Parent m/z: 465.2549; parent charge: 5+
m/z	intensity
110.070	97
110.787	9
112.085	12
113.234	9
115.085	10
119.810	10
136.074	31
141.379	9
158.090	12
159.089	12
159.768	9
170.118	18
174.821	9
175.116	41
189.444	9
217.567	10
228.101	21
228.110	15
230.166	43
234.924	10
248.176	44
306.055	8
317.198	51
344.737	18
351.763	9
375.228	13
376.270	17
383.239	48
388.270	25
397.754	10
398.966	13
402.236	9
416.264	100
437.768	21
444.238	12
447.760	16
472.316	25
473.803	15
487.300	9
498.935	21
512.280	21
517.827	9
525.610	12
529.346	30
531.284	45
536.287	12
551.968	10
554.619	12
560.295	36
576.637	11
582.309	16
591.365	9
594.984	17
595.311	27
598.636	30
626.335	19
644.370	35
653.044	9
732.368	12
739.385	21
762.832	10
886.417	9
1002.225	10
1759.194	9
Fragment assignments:
175.116	y1 +R
472.316	y4 +LIA
383.239	y6(2+) +HR
447.760	y7(2+) +E
512.280	y8(2+) +E
626.335	y10(2+) +LD
498.935	y12(3+) +SR
531.284	y13(3+) +P
560.295	y14(3+) +S
598.636	y15(3+) +D
317.198	b1 +(tmt)-S
416.264	b2 +V
529.346	b3 +L
644.370	b4 +D
158.090	y1-NH3
739.385	y12-NH3(2+)
388.270	a2
536.287	internal EHRL
110.070	immonium H
112.085	immonium R-NH3
230.166	whole tag
Possible peptides:
- (tmt)-SVLDSPSRLDEEHRLIAR [99%]
Formula: C96[13C]4H169N30[15N]O32
Calculated monoisotopic mass: 2321.2654 Da
Mass error: -11.7 ppm
Intensity explained: 56%
Cleavages seen: 12 of 17
Source protein: Dystrobrevin (Dtnb, G3UXK0)
Location: 360-377
Protein's organism: Mus musculus
Neutral mass: 2321.238 Da
Stretches of unproven order: S7-R8, L9-D10, H13-R14, L15-A17

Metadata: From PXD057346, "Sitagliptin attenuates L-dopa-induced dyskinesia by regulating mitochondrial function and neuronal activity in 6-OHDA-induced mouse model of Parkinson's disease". Taxon: Mus musculus. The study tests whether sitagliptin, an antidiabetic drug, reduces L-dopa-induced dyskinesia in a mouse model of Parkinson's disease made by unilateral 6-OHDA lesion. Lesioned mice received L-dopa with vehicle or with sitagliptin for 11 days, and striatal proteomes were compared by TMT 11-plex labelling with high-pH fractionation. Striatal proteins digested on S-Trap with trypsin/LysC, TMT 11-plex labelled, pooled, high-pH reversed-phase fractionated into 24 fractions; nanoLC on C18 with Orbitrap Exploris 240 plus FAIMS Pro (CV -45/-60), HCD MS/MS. Recorded for this sample: run type: fraction series; material: striatum; mixed conditions: vehicle + L-dopa and sitagliptin + L-dopa; fraction: fraction 09. The protease here was trypsin. Tandem mass spectra were obtained on Orbitrap Exploris 240 by means of HCD fragmentation.